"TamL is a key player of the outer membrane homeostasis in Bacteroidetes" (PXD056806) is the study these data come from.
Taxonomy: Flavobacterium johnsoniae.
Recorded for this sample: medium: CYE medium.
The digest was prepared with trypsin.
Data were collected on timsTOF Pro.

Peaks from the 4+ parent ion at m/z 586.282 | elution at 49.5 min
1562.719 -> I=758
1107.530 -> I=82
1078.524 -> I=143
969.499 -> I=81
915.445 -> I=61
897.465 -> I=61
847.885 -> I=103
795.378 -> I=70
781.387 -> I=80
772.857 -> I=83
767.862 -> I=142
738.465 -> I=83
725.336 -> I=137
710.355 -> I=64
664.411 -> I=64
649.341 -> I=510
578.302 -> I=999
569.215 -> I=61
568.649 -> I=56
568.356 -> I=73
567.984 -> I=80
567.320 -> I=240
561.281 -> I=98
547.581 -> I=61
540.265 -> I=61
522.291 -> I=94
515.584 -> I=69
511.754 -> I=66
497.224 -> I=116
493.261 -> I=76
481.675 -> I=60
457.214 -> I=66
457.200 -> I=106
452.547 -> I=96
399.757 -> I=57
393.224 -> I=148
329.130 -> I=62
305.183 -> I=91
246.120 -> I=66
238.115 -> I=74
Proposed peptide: KASAGYYDHLPTSGNMAGQAFR, uncertain
Observed mass: 2341.099 Da
Matched peaks: 1562.719 b15; 649.341 y6; 393.224 y3; 497.224 b9^2; 457.200 internal-PTSGN; 561.281 y5-NH3; 772.857 b15-H2O^2